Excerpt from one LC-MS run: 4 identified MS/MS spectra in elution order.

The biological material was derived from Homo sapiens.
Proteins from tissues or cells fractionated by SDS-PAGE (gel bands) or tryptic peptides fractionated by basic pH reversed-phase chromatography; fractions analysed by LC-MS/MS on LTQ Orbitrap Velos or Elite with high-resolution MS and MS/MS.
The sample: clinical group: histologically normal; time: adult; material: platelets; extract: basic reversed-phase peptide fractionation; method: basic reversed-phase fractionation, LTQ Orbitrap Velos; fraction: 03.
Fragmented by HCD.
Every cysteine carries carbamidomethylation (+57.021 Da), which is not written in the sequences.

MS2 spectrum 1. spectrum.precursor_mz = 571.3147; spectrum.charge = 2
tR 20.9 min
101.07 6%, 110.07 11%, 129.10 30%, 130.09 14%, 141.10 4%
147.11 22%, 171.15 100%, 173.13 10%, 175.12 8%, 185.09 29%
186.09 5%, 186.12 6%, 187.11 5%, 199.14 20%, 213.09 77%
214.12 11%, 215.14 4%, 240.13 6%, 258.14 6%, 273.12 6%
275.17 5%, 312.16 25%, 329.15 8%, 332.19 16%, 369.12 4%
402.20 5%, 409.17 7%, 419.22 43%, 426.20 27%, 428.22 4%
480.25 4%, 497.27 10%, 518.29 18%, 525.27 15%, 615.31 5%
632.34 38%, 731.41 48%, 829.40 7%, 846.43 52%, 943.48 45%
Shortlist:
1. VVPDVNVSGQK (near certain, 99%)
Assignments:
101.07 6% <imm Q>, 110.07 11% <?>, 129.10 30% <y1-H2O>, 130.09 14% <y1-NH3>, 141.10 4% <?>
147.11 22% <y1>, 171.15 100% <a2>, 173.13 10% <?>, 175.12 8% <?>, 185.09 29% <internal-PD-CO>
186.09 5% <internal-GQ>, 186.12 6% <internal-VN-CO>, 187.11 5% <internal-VS>, 199.14 20% <b2>, 213.09 77% <internal-PD>
214.12 11% <internal-VN>, 215.14 4% <?>, 240.13 6% <?>, 258.14 6% <y2-NH3>, 273.12 6% <internal-SGQ>
275.17 5% <y2>, 312.16 25% <internal-VPD>, 329.15 8% <internal-DVN>, 332.19 16% <y3>, 369.12 4% <?>
402.20 5% <y4-NH3>, 409.17 7% <?>, 419.22 43% <y4>, 426.20 27% <internal-PDVN>, 428.22 4% <internal-DVNV>
480.25 4% <?>, 497.27 10% <?>, 518.29 18% <y5>, 525.27 15% <internal-PDVNV>, 615.31 5% <y6-NH3>
632.34 38% <y6>, 731.41 48% <y7>, 829.40 7% <y8-NH3>, 846.43 52% <y8>, 943.48 45% <y9>

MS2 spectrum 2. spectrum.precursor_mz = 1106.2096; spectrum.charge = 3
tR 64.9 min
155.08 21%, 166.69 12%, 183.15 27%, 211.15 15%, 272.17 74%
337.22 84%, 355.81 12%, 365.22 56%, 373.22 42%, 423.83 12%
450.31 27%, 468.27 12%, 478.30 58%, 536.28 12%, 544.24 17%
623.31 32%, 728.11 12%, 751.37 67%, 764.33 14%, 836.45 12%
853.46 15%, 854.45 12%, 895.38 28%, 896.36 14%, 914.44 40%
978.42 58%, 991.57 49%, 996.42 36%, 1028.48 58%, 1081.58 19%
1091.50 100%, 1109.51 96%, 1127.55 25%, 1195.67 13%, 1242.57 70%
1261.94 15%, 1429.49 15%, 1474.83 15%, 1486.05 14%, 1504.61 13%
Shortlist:
1. FASHTYGMTIPGPILFNNLDVNYGASYTPR (very likely, 90%)
Assignments:
155.08 21% <internal-PG>, 166.69 12% <?>, 183.15 27% <internal-IP-CO>, 211.15 15% <internal-IP>, 272.17 74% <y2>
337.22 84% <?>, 355.81 12% <?>, 365.22 56% <internal-IPGP>, 373.22 42% <y3>, 423.83 12% <?>
450.31 27% <?>, 468.27 12% <?>, 478.30 58% <internal-PGPIL>, 536.28 12% <y4>, 544.24 17% <b5>
623.31 32% <y5>, 728.11 12% <?>, 751.37 67% <y7>, 764.33 14% <b7>, 836.45 12% <?>
853.46 15% <?>, 854.45 12% <?>, 895.38 28% <b8>, 896.36 14% <?>, 914.44 40% <y8>
978.42 58% <b9-H2O>, 991.57 49% <?>, 996.42 36% <b9>, 1028.48 58% <y9>, 1081.58 19% <?>
1091.50 100% <b10-H2O>, 1109.51 96% <b10>, 1127.55 25% <y10>, 1195.67 13% <?>, 1242.57 70% <y11>
1261.94 15% <?>, 1429.49 15% <?>, 1474.83 15% <?>, 1486.05 14% <?>, 1504.61 13% <?>

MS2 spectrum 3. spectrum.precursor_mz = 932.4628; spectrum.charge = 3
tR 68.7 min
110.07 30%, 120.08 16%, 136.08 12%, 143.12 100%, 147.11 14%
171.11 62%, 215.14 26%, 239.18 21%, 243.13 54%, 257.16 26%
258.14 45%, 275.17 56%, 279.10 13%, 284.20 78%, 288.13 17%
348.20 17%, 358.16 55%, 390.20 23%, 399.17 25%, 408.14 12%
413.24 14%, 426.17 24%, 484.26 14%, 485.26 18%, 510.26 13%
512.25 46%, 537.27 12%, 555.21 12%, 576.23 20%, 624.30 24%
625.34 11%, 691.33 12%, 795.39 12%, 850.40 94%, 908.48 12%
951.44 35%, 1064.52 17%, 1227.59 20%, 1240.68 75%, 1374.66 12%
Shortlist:
1. GLLEDYFVPLHHFYLTPESFDQK (near certain, 99%)
Assignments:
110.07 30% <imm H>, 120.08 16% <imm F>, 136.08 12% <imm Y>, 143.12 100% <a2>, 147.11 14% <y1>
171.11 62% <b2>, 215.14 26% <internal-LT>, 239.18 21% <?>, 243.13 54% <internal-LE>, 257.16 26% <y2-H2O>
258.14 45% <y2-NH3>, 275.17 56% <y2>, 279.10 13% <internal-DY>, 284.20 78% <b3>, 288.13 17% <?>
348.20 17% <internal-PLH>, 358.16 55% <internal-LED>, 390.20 23% <y3>, 399.17 25% <?>, 408.14 12% <internal-EDY>
413.24 14% <b4>, 426.17 24% <internal-DYF>, 484.26 14% <?>, 485.26 18% <internal-PLHH>, 510.26 13% <b5-H2O>
512.25 46% <?>, 537.27 12% <y4>, 555.21 12% <internal-EDYF>, 576.23 20% <internal-PESFD>, 624.30 24% <y5>
625.34 11% <?>, 691.33 12% <b6>, 795.39 12% <internal-PLHHFY>, 850.40 94% <y7>, 908.48 12% <?>
951.44 35% <y8>, 1064.52 17% <y9>, 1227.59 20% <y10>, 1240.68 75% <?>, 1374.66 12% <y11>

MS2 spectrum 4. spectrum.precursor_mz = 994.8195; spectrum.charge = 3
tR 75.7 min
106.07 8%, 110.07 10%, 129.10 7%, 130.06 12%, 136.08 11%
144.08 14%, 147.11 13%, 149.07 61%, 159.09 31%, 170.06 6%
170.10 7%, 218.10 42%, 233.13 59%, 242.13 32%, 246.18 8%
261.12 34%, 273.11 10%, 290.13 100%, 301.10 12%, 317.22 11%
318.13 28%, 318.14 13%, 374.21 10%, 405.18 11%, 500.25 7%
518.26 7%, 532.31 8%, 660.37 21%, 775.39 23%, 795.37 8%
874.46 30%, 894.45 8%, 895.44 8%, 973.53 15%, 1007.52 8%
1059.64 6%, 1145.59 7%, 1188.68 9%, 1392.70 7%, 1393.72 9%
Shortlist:
1. WMPYGSLYNVLHEGTNFVVDQSQAVK (very likely, 90%)
Assignments:
106.07 8% <?>, 110.07 10% <imm H>, 129.10 7% <y1-H2O>, 130.06 12% <?>, 136.08 11% <imm Y>
144.08 14% <?>, 147.11 13% <y1>, 149.07 61% <?>, 159.09 31% <imm W>, 170.06 6% <?>
170.10 7% <?>, 218.10 42% <?>, 233.13 59% <internal-PY-CO>, 242.13 32% <?>, 246.18 8% <y2>
261.12 34% <internal-PY>, 273.11 10% <?>, 290.13 100% <a2>, 301.10 12% <?>, 317.22 11% <y3>
318.13 28% <b2>, 318.14 13% <internal-PYG>, 374.21 10% <?>, 405.18 11% <internal-PYGS>, 500.25 7% <?>
518.26 7% <?>, 532.31 8% <y5>, 660.37 21% <y6>, 775.39 23% <y7>, 795.37 8% <?>
874.46 30% <y8>, 894.45 8% <?>, 895.44 8% <?>, 973.53 15% <y9>, 1007.52 8% <?>
1059.64 6% <?>, 1145.59 7% <?>, 1188.68 9% <?>, 1392.70 7% <y13>, 1393.72 9% <y13 iso1>